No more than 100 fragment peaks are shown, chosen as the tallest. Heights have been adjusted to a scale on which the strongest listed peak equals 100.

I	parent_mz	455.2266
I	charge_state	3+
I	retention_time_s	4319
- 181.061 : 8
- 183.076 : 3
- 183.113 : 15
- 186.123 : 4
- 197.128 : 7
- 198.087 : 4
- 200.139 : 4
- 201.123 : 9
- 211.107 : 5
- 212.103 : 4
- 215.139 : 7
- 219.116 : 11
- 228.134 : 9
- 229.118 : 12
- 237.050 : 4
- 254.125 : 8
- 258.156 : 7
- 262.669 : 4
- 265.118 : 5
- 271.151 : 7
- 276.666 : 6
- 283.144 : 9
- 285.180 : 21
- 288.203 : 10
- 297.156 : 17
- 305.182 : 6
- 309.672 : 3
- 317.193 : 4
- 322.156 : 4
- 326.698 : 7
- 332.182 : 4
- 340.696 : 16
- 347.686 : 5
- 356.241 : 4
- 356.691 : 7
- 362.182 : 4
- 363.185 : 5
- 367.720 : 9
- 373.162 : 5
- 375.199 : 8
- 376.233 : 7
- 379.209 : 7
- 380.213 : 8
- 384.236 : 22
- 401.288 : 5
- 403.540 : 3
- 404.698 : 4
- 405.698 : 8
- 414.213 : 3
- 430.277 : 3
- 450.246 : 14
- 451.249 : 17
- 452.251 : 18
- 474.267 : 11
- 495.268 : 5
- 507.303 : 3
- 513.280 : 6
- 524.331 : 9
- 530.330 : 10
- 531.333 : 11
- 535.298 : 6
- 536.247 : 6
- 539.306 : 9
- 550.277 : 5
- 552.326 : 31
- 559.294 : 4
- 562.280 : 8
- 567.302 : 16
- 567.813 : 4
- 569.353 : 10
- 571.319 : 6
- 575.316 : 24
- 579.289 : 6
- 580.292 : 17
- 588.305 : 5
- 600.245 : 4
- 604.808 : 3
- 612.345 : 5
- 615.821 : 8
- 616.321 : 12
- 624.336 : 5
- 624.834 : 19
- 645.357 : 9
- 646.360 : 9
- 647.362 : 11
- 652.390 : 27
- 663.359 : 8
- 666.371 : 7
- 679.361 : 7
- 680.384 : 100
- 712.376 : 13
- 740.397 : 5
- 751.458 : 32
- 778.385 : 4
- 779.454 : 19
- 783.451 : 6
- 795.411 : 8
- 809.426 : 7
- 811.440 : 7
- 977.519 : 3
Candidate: M[Oxidation]VEYLHTVAER
ID confidence: 0.90
Modifications: oxidation on M1; Molecular formula: C59H94N16O19S; Theoretical neutral mass: 1362.6602 Da; Explained intensity: 11%; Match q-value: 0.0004; Taxon: Chlorobaculum tepidum; Observed mass: 1362.658 Da; Order not shown by the fragments: M1-L5, A9-R11
Labelled peaks:
b2-CH4SO	183.11
a2	219.12
y6-H2O^2	347.69
y6^2	356.69
y3	375.20
y4	474.27
y9-H2O^2	550.28
y5	575.32
b5-CH4SO	588.31
y6	712.38

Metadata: The sample analysed here came from Chlorobaculum tepidum TLS. Sample conditions: material: whole cell lysate; time: 40 hours post incubation. Digest: trypsin. The spectra were recorded with HCD fragmentation.